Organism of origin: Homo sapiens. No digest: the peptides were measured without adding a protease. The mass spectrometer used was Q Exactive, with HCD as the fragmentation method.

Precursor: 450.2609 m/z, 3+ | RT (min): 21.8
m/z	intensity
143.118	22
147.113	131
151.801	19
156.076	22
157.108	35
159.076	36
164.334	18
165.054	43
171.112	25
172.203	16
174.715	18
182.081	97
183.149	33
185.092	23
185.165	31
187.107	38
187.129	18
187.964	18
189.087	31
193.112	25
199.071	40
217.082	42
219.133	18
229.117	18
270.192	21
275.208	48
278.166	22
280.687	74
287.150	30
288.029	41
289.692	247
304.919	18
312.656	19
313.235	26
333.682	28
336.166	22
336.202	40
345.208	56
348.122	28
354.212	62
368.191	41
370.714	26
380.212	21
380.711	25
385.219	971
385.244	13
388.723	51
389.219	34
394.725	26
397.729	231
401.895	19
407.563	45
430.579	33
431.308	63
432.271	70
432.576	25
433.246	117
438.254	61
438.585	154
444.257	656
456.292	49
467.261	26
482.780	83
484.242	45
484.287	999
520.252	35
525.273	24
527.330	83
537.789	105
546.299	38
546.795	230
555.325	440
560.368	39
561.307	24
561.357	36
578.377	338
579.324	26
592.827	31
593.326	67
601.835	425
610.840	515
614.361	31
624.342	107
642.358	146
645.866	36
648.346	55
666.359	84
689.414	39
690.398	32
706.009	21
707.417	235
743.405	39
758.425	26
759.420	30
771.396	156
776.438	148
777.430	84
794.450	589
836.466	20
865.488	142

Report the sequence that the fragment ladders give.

The precursor sits at m/z 450.2609 with charge 3+, so the neutral mass is 1347.761 Da.

y-ion ladder, read starting at the C-terminus, from H2O plus a proton (19.018):
y1 147.113: +128.095 = K
y2 275.208: +128.095 = K
y3 431.308: +156.100 = R
y4 578.377: +147.069 = F
y5 707.417: +129.040 = E
y6 794.450: +87.033 = S
y7 865.488: +71.038 = A
Delta mass, final y ion to intact peptide (MH+): 483.28 = a gap, not read here

We read the b series from the N-terminus, starting from a proton (1.007):
b2 270.192: +269.185 = a gap that fits L/I + R (order open)
b3 385.219: +115.027 = D
b4 484.287: +99.068 = V
b5 555.325: +71.038 = A
b6 642.358: +87.033 = S
b7 771.396: +129.038 = E

What the steps support is <269.185>DVASEFRKK; they leave the rest open.

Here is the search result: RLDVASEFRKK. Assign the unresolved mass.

269.185: RL, 269.185 by calculation
The whole peptide comes to 1347.762 Da, against 1347.761 measured.

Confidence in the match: 0.99
Fragment assignments:
| m/z | ion |
|---|---|
| 143.118 | int VA-CO |
| 147.113 | y1 |
| 159.076 | int AS |
| 171.112 | int VA |
| 189.087 | int SE-CO |
| 193.112 | b3++ |
| 199.071 | int SE-H2O |
| 217.082 | int SE |
| 229.117 | int LD |
| 270.192 | b2 |
| 275.208 | y2 |
| 278.166 | b5++ |
| 289.692 | y4++ |
| 345.208 | y5-H2O++ |
| 354.212 | y5++ |
| 368.191 | b3-NH3 |
| 385.219 | b3 |
| 388.723 | y6-H2O++ |
| 389.219 | y6-NH3++ |
| 397.729 | y6++ |
| 431.308 | y3 |
| 432.271 | int FRK |
| 433.246 | y7++ |
| 444.257 | precursor-H2O+++ |
| 456.292 | a4 |
| 467.261 | b4-NH3 |
| 482.780 | y8++ |
| 484.287 | b4 |
| 520.252 | int SEFR |
| 527.330 | a5 |
| 537.789 | b9++ |
| 555.325 | b5 |
| 560.368 | y4-H2O |
| 578.377 | y4 |
| 592.827 | b10-H2O++ |
| 593.326 | b10-NH3++ |
| 601.835 | b10++ |
| 614.361 | a6 |
| 624.342 | b6-H2O |
| 642.358 | b6 |
| 689.414 | y5-H2O |
| 690.398 | y5-NH3 |
| 707.417 | y5 |
| 743.405 | a7 |
| 771.396 | b7 |
| 776.438 | y6-H2O |
| 777.430 | y6-NH3 |
| 794.450 | y6 |
| 865.488 | y7 |